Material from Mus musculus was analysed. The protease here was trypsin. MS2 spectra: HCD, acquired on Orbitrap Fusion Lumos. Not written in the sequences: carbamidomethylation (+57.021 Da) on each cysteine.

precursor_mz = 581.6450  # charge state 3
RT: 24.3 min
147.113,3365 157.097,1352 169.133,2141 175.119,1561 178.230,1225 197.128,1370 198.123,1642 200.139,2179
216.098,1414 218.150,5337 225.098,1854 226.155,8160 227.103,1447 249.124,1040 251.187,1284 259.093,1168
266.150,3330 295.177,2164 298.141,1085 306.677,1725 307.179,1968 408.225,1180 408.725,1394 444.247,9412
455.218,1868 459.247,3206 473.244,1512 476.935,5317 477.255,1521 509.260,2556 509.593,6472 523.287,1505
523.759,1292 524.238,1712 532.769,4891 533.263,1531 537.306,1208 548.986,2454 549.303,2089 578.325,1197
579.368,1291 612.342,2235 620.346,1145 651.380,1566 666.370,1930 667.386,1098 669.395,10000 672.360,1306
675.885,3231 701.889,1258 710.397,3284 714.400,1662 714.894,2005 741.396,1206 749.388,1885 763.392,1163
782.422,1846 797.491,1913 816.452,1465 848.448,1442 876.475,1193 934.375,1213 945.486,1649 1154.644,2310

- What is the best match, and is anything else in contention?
  1) PKS(+79.97)PVEEVKPKPEAK (high, 99%)

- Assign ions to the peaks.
  - y1, 147.113
- y2, 218.150
- y4, 444.247
- y6, 669.395
- y7, 797.491
- y10, 1154.644
- y12 2+, 675.885
- b2, 226.155
- b13 2+, 763.392
- y2-H2O, 200.139
- y6-H2O, 651.380
- y13-H3PO4 2+, 710.397
- b3-H3PO4, 295.177
- b6-H3PO4, 620.346
- b7-H3PO4, 749.388
- b8-H3PO4, 848.448
- b10-H3PO4 2+, 537.306
- b13-H3PO4 2+, 714.400
- p-H3PO4 3+, 548.986
- int PV-CO, 169.133
- int PV, 197.128
- int PE, 227.103
- int EE, 259.093
- int PEA, 298.141
- int PVEE, 455.218
- int PKPEA, 523.287

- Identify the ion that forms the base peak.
  mz=669.395; ion=y6; description=the last 6 residues (PKPEAK), charge 1+

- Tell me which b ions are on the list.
  b2 and b13.

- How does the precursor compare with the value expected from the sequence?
  The calculated value is m/z 581.6411, and the resulting error is +6.7 ppm.

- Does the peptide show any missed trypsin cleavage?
  The enzyme failed to cut after K2, giving a count of 1.